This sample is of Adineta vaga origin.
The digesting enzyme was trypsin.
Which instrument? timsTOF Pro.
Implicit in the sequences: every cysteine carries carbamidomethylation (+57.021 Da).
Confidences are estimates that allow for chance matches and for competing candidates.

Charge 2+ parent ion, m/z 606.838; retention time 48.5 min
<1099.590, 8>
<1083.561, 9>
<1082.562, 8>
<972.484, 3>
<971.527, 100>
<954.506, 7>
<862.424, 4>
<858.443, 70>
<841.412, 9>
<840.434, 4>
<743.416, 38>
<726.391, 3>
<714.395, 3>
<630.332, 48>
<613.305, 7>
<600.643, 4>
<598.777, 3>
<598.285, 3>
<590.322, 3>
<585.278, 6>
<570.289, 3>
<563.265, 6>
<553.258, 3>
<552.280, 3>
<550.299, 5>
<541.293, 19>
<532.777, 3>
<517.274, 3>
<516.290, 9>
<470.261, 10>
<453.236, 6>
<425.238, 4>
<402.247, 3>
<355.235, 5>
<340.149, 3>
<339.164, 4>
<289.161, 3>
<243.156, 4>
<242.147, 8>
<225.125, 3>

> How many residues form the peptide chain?
It has 10 residues.

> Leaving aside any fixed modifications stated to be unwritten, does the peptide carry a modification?
No, nothing to report.

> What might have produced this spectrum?
IQIDINNLNR
Match probability: 99%

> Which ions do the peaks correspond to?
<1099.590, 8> y9
<1083.561, 9> y9-NH3 isotope
<1082.562, 8> y9-NH3
<972.484, 3> unknown
<971.527, 100> y8
<954.506, 7> y8-NH3
<862.424, 4> unknown
<858.443, 70> y7
<841.412, 9> y7-NH3
<840.434, 4> y7-H2O
<743.416, 38> y6
<726.391, 3> y6-NH3
<714.395, 3> unknown
<630.332, 48> y5
<613.305, 7> y5-NH3
<600.643, 4> unknown
<598.777, 3> unknown
<598.285, 3> unknown
<590.322, 3> unknown
<585.278, 6> unknown
<570.289, 3> unknown
<563.265, 6> unknown
<553.258, 3> unknown
<552.280, 3> unknown
<550.299, 5> y9++
<541.293, 19> y9-H2O++
<532.777, 3> unknown
<517.274, 3> unknown
<516.290, 9> y4
<470.261, 10> b4
<453.236, 6> b4-NH3
<425.238, 4> unknown
<402.247, 3> y3
<355.235, 5> b3
<340.149, 3> unknown
<339.164, 4> unknown
<289.161, 3> y2
<243.156, 4> unknown
<242.147, 8> b2
<225.125, 3> b2-NH3

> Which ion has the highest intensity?
m/z 971.527 represents y8, namely the last 8 residues (IDINNLNR), charge 1+.

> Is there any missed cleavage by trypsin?
No missed cleavages.

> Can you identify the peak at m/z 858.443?
For m/z 858.443, the assignment is y7: the last 7 residues (DINNLNR), charge 1+.